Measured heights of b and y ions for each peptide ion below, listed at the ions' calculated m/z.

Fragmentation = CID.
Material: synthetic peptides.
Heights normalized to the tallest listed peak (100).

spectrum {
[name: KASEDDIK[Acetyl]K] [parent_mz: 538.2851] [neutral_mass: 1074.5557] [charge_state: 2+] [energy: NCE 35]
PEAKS
200.139 | 7 b2; 273.168 | 2 y4++; 287.171 | 2 b3; 317.218 | 29 y2; 330.682 | 2 y5++; 380.180 | 3 b7++; 395.203 | 4 y6++; 416.214 | 12 b4; 430.302 | 53 y3; 438.719 | 4 y7++
465.232 | 6 b8++; 474.238 | 5 y8++; 531.241 | 21 b5; 545.329 | 19 y4; 646.268 | 47 b6; 660.356 | 22 y5; 759.352 | 22 b7; 789.399 | 12 y6; 876.431 | 71 y7; 929.457 | 50 b8
947.468 | 100 y8
}

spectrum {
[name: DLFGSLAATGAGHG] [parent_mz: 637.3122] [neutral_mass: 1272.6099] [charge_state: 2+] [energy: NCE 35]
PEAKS
213.098 | 4 y2; 229.118 | 10 b2; 270.120 | 11 y3; 341.157 | 11 y4; 376.187 | 15 b3; 377.696 | 5 y9++; 398.178 | 50 y5; 433.208 | 10 b4; 449.723 | 2 y11++; 499.226 | 100 y6
520.240 | 21 b5; 523.257 | 61 y12++; 570.263 | 93 y7; 579.799 | 5 y13++; 599.796 | 22 b13++; 641.300 | 5 y8; 704.361 | 55 b7; 754.384 | 38 y9; 775.398 | 53 b8; 841.416 | 23 y10
876.446 | 35 b9; 898.438 | 70 y11; 933.468 | 7 b10; 1004.505 | 10 b11; 1045.506 | 23 y12; 1061.526 | 3 b12
}

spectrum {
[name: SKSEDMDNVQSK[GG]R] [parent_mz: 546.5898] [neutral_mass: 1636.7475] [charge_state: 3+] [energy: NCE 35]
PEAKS
175.119 | 2 y1; 216.134 | 9 b2; 216.608 | 2 b4++; 252.648 | 3 y3++; 303.166 | 1 b3; 316.677 | 10 y4++; 366.212 | 11 y5++; 397.155 | 2 b7++; 417.257 | 14 y2; 423.233 | 8 y6++
432.209 | 5 b4; 454.177 | 14 b8++; 480.746 | 20 y7++; 503.711 | 29 b9++; 504.289 | 95 y3; 567.740 | 7 b10++; 603.780 | 6 y9++; 611.256 | 4 b11++; 632.347 | 100 y4; 668.302 | 4 y10++
678.276 | 6 b6; 711.818 | 34 y11++; 731.416 | 8 y5; 732.325 | 6 b12++; 775.865 | 1 y12++; 793.303 | 9 b7; 845.459 | 1 y6; 907.346 | 29 b8; 960.486 | 1 y7; 1006.415 | 12 b9
1134.473 | 1 b10
}